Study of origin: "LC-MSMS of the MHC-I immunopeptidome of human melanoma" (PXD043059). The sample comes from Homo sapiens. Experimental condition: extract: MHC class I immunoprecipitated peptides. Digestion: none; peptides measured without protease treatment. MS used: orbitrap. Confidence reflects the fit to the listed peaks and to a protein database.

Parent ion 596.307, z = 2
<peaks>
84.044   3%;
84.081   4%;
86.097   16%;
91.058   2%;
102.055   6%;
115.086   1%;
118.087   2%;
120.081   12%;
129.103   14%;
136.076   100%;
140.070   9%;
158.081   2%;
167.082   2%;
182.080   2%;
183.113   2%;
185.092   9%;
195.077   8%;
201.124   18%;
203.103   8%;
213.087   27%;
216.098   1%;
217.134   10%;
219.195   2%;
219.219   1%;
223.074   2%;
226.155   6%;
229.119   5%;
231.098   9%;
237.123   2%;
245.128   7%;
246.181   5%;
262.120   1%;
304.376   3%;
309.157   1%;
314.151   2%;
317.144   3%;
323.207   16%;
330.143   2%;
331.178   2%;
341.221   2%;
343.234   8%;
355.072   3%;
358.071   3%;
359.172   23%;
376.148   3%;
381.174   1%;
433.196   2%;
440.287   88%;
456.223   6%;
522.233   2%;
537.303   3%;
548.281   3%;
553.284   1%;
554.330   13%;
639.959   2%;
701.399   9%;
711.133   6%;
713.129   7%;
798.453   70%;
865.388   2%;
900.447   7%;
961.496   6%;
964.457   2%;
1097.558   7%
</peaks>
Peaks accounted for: E-H2O immonium at 84.044; K-NH3 immonium at 84.081; a1 at 102.055; y1 at 118.087; F immonium at 120.081; Y immonium at 136.076; a2 at 203.103; b2-H2O at 213.087; internal-PF-CO at 217.134; internal-PK at 226.155; b2 at 231.098; internal-PF at 245.128; y2 at 246.181; internal-FN at 262.120; internal-NPP at 309.157; internal-PPK at 323.207; y3 at 343.234; internal-PFN at 359.172; b3-H2O at 376.148; y4 at 440.287; internal-PFNP at 456.223; internal-YPFN at 522.233; y5-NH3 at 537.303; y5 at 554.330; y6 at 701.399; y7 at 798.453
Putative IDs: {"ETYPFNPPKV": 0.99}
Modifications: none; Formula: C57H82N12O16; Monoisotopic mass: 1190.5972 Da; Explained intensity: 73%; Cleavages seen: 8 of 9; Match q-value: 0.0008; Precursor neutral mass: 1190.599 Da; Residues whose order the peaks leave open: E1-T2